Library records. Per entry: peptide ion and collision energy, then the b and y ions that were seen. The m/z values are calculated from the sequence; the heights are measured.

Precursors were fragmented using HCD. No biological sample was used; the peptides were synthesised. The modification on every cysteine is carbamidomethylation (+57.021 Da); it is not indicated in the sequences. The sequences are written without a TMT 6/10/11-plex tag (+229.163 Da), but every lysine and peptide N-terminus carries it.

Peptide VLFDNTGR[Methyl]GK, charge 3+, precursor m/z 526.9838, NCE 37
302.211 <6%>(y3^2) 329.239 <41%>(b1) 330.721 <4%>(y4^2) 376.276 <12%>(y1) 381.245 <5%>(y5^2) 433.297 <72%>(y2) 438.267 <100%>(y6^2) 442.323 <34%>(b2) 495.780 <8%>(y7^2) 569.314 <16%>(y8^2)
573.827 <4%>(b8^2) 589.391 <16%>(b3) 602.338 <3%>(b9^2) 625.856 <47%>(y9^2) 704.418 <74%>(b4) 818.461 <13%>(b5) 875.526 <3%>(y6) 919.509 <4%>(b6) 976.530 <6%>(b7) 990.553 <3%>(y7)
1250.705 <4%>(y9)

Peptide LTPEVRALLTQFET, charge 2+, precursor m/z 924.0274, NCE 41
120.066 <5%>(y1) 343.254 <100%>(b1) 444.302 <64%>(b2) 498.806 <4%>(b7^2) 541.355 <5%>(b3) 555.348 <7%>(b8^2) 662.414 <4%>(b10^2) 670.397 <47%>(b4) 726.443 <13%>(b11^2) 769.466 <13%>(b5)
799.977 <6%>(b12^2) 1177.658 <17%>(y10) 1403.753 <9%>(y12)

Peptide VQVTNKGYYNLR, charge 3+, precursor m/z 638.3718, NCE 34
175.119 <100%>(y1) 288.203 <11%>(y2) 329.239 <63%>(b1) 402.246 <6%>(y3) 457.297 <45%>(b2) 556.366 <27%>(b3) 564.861 <32%>(b6^2) 571.830 <11%>(y7^2) 593.371 <51%>(b7^2) 628.851 <17%>(y8^2)
657.413 <9%>(b4) 674.903 <59%>(b8^2) 679.375 <28%>(y9^2) 728.373 <5%>(y5) 728.909 <24%>(y10^2) 756.435 <35%>(b9^2) 771.456 <8%>(b5) 785.394 <17%>(y6) 792.938 <68%>(y11^2) 813.456 <63%>(b10^2)
869.998 <43%>(b11^2) 1357.743 <3%>(y9) 1456.811 <2%>(y10)

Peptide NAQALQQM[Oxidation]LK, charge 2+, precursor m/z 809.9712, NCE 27
344.213 <50%>(b1) 376.276 <100%>(y1) 415.250 <50%>(b2) 543.309 <100%>(b3) 614.346 <100%>(b4) 727.430 <100%>(b5) 764.454 <50%>(y4) 855.489 <50%>(b6)

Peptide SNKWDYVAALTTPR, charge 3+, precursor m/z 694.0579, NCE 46
175.119 <19%>(y1) 272.172 <20%>(y2) 317.202 <11%>(b1) 373.219 <4%>(y3) 394.755 <8%>(b3^2) 431.245 <9%>(b2) 474.267 <4%>(y4) 487.795 <4%>(b4^2) 545.308 <100%>(b5^2) 587.351 <5%>(y5)
626.840 <36%>(b6^2) 658.388 <7%>(y6) 676.374 <23%>(b7^2) 711.893 <15%>(b8^2) 729.425 <10%>(y7) 747.411 <4%>(b9^2) 828.494 <4%>(y8) 991.557 <13%>(y9) 1089.609 <5%>(b5) 1106.584 <4%>(y10)
1292.663 <2%>(y11)